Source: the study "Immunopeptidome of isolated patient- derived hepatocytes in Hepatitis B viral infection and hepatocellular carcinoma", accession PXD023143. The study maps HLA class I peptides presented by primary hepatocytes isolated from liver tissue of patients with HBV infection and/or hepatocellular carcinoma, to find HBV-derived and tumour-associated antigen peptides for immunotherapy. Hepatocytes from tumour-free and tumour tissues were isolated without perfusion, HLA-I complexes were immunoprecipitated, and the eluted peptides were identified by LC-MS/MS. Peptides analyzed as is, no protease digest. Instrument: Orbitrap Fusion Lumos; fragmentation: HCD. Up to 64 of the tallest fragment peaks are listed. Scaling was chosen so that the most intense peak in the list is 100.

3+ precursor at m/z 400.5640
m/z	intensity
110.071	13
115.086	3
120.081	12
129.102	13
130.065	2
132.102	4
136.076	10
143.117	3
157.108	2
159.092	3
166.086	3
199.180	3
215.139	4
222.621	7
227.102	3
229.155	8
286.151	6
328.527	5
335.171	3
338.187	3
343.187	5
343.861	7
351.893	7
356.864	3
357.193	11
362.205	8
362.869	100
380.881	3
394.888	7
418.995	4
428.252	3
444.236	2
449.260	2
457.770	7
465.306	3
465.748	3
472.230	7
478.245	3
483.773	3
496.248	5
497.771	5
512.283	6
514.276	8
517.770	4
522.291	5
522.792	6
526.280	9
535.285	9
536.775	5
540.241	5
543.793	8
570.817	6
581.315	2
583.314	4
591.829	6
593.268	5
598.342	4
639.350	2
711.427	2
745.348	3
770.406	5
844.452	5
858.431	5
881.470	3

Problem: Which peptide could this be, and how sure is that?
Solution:
1. REWLRRNGL (99%)

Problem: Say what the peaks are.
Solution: 132.102 = y1, 159.092 = immonium W, 286.151 = b2, 362.205 = b5-H2O++, 394.888 = prec-NH3+++, 444.236 = a3, 449.260 = b6++, 457.770 = y7++, 472.230 = b3, 497.771 = b7-NH3++, 522.291 = y8++, 522.792 = y8++ iso1, 526.280 = b8-NH3++, 598.342 = y5-NH3, 711.427 = y6-NH3

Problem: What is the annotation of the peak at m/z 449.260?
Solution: The identity of the m/z 449.260 peak is b6++: the first 6 residues (REWLRR), charge 2+.

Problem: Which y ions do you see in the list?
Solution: y1, y7 and y8.

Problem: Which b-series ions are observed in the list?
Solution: b2, b3 and b6.